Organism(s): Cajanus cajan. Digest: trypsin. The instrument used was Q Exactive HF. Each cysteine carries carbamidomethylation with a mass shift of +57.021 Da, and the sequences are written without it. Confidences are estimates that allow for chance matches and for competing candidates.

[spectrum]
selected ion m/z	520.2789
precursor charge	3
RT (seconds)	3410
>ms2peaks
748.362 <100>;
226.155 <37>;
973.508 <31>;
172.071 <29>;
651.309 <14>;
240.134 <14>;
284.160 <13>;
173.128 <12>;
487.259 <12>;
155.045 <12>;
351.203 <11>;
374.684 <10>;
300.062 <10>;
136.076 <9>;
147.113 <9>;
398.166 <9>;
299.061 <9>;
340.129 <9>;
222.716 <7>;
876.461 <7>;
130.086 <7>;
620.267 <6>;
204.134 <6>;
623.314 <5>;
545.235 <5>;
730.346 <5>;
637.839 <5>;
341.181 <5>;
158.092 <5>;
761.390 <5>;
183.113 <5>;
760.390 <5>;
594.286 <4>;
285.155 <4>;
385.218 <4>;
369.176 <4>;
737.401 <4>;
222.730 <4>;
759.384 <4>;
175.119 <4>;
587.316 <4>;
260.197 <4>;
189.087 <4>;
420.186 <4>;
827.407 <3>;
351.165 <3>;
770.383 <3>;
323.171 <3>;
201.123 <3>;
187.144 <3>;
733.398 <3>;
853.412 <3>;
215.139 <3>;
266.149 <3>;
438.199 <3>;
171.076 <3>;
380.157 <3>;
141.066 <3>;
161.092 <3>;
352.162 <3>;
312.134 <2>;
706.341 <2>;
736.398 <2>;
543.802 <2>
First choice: GNLTSLPKPGGGEFGK (prob. 0.99)
Mods: none
Precursor error: -0.2 ppm
Share of listed intensity explained: 68%
Residues the ladder does not order: G1-N2, G11-E13
Fragment ions:
748.36: y8
226.16: internal PK
973.51: y10
172.07: b2
651.31: y7
173.13: internal SL-CO
487.26: y10++
155.05: b2-NH3
351.20: y3
374.68: y8++
147.11: y1
398.17: internal PGGGE
876.46: y9
130.09: y1-NH3
204.13: y2
545.24: internal PGGGEF
730.35: y8-H2O
637.84: y13++
183.11: internal SL-H2O
594.29: y6
285.16: b3
369.18: b4-NH3
587.32: y12++
189.09: internal TS
201.12: internal SL
187.14: internal LT-CO
215.14: internal LT
171.08: internal TS-H2O
161.09: internal TS-CO
543.80: y11++